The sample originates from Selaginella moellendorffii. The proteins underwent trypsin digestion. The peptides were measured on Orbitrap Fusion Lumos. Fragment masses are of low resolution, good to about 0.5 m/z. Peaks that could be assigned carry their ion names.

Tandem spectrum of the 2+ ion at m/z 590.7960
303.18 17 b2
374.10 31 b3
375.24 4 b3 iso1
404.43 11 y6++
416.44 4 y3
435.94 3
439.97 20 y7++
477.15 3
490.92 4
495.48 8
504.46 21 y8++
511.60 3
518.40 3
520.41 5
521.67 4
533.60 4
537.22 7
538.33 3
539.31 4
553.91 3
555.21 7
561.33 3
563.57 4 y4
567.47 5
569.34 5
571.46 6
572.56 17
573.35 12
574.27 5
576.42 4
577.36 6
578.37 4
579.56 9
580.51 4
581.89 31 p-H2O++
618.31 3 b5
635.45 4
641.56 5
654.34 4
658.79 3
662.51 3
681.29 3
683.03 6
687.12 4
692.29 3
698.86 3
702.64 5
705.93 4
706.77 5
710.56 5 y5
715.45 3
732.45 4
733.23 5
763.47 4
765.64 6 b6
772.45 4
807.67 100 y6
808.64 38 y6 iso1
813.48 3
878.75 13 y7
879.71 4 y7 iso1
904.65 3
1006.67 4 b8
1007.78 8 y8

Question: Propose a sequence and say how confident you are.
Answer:
  [Acetyl]-MEAPFFQLR (confidence 99%)

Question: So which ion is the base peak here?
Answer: mz=807.67; ion=y6; description=the last 6 residues (PFFQLR), charge 1+

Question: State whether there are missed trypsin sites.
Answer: Count: 0.